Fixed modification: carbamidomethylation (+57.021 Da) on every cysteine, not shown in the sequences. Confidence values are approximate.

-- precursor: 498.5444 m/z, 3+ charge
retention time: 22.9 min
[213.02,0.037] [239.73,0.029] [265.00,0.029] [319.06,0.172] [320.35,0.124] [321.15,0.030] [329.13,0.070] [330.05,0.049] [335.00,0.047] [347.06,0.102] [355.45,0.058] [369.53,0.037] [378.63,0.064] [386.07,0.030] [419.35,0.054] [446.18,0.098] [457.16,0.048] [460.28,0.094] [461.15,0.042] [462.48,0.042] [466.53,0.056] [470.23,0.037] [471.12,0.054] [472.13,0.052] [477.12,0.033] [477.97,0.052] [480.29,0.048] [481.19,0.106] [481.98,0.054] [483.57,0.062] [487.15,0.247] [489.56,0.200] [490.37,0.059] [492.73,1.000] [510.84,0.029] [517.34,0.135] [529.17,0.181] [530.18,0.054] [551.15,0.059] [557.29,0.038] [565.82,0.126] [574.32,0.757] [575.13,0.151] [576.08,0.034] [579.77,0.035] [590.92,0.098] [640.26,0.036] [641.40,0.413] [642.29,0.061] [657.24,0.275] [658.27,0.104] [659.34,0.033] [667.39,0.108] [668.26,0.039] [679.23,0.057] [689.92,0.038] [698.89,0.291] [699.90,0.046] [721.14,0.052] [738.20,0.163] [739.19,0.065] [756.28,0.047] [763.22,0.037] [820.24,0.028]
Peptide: CWNNYVQGHCR [very strong]
Molecular formula: C62H88N22O18S2 | Calculated monoisotopic mass: 1492.6088 Da | Precursor mass error: +1.7 ppm | Matched intensity: 48% | Cleavages seen: 7 of 10 | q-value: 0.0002
Labelled peaks:
y4 529.17
y5 657.24
y6 756.28
y6^2 378.63
y7^2 460.28
y8^2 517.34
y9^2 574.32
y10^2 667.39
b2 347.06
b5 738.20
a2 319.06
precursor-H2O^3 492.73
y4 isotope 530.18
y5 isotope 658.27
b5 isotope 739.19

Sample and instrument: Acquired on Orbitrap Fusion ETD with CID. Low-resolution MS/MS; allow 0.5 m/z on fragment masses. The peptides are synthetic standards.